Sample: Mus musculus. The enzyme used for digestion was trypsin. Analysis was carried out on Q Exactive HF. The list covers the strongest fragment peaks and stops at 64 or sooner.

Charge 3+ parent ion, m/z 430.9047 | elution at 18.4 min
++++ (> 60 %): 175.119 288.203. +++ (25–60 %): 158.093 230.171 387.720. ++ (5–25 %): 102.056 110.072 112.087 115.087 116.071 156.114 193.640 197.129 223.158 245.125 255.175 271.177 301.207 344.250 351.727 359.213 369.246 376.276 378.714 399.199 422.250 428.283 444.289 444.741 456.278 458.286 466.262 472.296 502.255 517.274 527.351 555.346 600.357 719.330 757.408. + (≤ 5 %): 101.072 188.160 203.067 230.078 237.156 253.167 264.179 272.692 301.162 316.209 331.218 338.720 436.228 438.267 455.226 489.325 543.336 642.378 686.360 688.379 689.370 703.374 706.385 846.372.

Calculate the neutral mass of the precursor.
The neutral mass is 1289.692 Da, from (m/z − 1.00728) × 3.

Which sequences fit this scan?
[TMT6plex]-RSVSDNDIR, almost certain, 99%

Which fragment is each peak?
- 175.119: y1
- 288.203: y2
- 517.274: y4
- 719.330: y6
- 193.640: b1(2+)
- 237.156: b2(2+)
- 387.720: b5(2+)
- 444.741: b6(2+)
- 502.255: b7(2+)
- 158.093: y1-NH3
- 271.177: y2-NH3
- 456.278: b2-NH3
- 555.346: b3-NH3
- 642.378: b4-NH3
- 757.408: b5-NH3
- 378.714: b5-H2O(2+)
- 436.228: b6-NH3(2+)
- 203.067: int(SD)
- 230.078: int(DN)
- 112.087: immonium R-NH3
- 230.171: tag ion